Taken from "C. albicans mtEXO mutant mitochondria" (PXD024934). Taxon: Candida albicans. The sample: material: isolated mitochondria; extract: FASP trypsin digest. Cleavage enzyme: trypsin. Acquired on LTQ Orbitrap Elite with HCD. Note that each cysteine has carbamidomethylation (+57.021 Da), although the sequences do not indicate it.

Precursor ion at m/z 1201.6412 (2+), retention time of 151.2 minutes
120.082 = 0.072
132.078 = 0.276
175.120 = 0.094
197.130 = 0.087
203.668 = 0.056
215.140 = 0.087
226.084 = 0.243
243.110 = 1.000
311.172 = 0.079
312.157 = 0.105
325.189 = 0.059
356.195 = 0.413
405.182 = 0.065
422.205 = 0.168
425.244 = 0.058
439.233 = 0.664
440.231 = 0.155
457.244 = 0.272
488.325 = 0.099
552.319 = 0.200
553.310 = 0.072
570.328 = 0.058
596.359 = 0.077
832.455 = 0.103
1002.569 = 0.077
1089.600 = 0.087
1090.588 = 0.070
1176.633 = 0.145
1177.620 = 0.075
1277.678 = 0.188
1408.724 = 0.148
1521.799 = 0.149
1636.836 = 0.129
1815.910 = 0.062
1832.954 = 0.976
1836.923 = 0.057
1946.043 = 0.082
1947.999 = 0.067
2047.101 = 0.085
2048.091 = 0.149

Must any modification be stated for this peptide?
No reportable modification.

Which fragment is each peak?
- y1+, 175.120
- y4+, 488.325
- y7+, 832.455
- y9+, 1002.569
- y10+, 1089.600
- y11+, 1176.633
- y12+, 1277.678
- y13+, 1408.724
- y14+, 1521.799
- y15+, 1636.836
- y17+, 1832.954
- y18+, 1946.043
- y19+, 2047.101
- b2+, 243.110
- b3+, 356.195
- b4+, 457.244
- b5+, 570.328
- y17-NH3+, 1815.910
- b2-NH3+, 226.084
- b4-H2O+, 439.233
- b5-H2O+, 552.319
- b5-NH3+, 553.310
- int(PV), 197.130
- int(IT), 215.140
- int(PVD), 312.157
- int(LPVD), 425.244
- y19+ M+1, 2048.091

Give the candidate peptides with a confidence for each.
NQITLPVDLMTSSGLSQESLLR
Estimated confidence: 0.99
Also possible: none found

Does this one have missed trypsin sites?
None.

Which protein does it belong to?
NADH dehydrogenase (Ubiquinone) complex I, assembly factor 6 (NDU1, A0A1D8PJ15), residues 235 to 256.

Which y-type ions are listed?
y1, y4, y7, y9, y10, y11, y12, y13, y14, y15, y17, y18 and y19.